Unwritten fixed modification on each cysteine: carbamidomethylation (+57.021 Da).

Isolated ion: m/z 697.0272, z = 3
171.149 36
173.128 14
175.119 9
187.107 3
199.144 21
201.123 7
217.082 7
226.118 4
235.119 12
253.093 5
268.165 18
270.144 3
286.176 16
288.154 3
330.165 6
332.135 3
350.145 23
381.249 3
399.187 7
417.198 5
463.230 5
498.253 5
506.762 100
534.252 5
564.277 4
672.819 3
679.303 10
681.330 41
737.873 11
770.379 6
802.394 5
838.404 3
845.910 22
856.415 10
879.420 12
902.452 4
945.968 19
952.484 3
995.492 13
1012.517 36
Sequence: VVSISELPHDPQPRPMMR [0.99]
Modifications: none; Monoisotopic mass: 2088.0609 Da; Mass error: -0.5 ppm; Explained intensity: 88%; Backbone bonds with an ion: 10 of 17; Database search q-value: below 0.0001; Protein: Outer membrane protein, 28Kda (omp28, Q5LTI5); Organism: Ruegeria pomeroyi; Observed mass: 2088.060 Da; Order not shown by the fragments: P8-H9, P11-R14, P15-M17
Ion assignments: {"y1": 175.119, "y4": 534.252, "y8": 1012.517, "y8^2+": 506.762, "y9^2+": 564.277, "y11^2+": 681.330, "y12^2+": 737.873, "y13^2+": 802.394, "y14^2+": 845.910, "y15^2+": 902.452, "y16^2+": 945.968, "b2": 199.144, "b3": 286.176, "y6-17": 770.379, "y8-17^2+": 498.253, "y11-17^2+": 672.819, "b3-18": 268.165, "b4-18": 381.249, "a2": 171.149, "internal SI-28": 173.128, "internal VS": 187.107, "internal SI": 201.123, "internal SE": 217.082, "internal PQ": 226.118, "internal PH": 235.119, "internal HD": 253.093, "internal SIS-18": 270.144, "internal SIS": 288.154, "internal ISE": 330.165, "internal PHD": 350.145, "internal SISE": 417.198, "internal LPHD": 463.230}

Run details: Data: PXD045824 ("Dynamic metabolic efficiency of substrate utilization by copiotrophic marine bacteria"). The study covers Alteromonas macleodii and Ruegeria pomeroyi DSS-3. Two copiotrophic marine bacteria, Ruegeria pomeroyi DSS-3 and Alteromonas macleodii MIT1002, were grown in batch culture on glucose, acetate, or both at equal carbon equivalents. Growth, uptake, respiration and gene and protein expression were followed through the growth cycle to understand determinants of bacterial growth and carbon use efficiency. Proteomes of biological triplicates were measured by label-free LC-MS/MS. Conditions of this sample: strain: DSS-3; material: cells; medium: glucose + acetate. The peptides come from proteins digested with trypsin. Instrument | Orbitrap Fusion.